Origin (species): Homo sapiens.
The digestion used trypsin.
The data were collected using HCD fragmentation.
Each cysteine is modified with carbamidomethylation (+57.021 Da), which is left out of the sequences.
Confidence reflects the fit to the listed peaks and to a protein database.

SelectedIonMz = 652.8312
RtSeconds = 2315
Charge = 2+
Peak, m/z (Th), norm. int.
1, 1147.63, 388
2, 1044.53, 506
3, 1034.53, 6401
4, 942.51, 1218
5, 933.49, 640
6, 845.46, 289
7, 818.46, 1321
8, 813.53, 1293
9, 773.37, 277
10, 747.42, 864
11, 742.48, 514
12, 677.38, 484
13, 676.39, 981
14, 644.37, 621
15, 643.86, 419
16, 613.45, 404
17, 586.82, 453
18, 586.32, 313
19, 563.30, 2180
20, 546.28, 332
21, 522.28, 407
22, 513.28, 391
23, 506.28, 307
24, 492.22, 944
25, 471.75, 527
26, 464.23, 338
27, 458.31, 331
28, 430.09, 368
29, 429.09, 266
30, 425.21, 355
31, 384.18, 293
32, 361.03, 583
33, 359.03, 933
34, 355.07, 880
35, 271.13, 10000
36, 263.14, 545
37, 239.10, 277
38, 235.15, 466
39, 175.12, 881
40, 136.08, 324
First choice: (+42.01)-DLTDAAIGPAYR
Certainty: near certain
PTMs: acetylation on the N-terminus
Precursor error: +5.4 ppm
Explained intensity: 63%
Backbone bonds with an ion: 9 of 11
Protein's organism: Homo sapiens
Neutral mass: 1303.648 Da
Order not fixed by the main ion series: P9-Y11
Matched peaks: 136.08: Imm-Y; 175.12: y1; 271.13: b2; 506.28: y4; 546.28: y5-NH3; 563.30: y5; 676.39: y6; 747.42: y7; 818.46: y8; 933.49: y9; 1034.53: y10; 1147.63: y11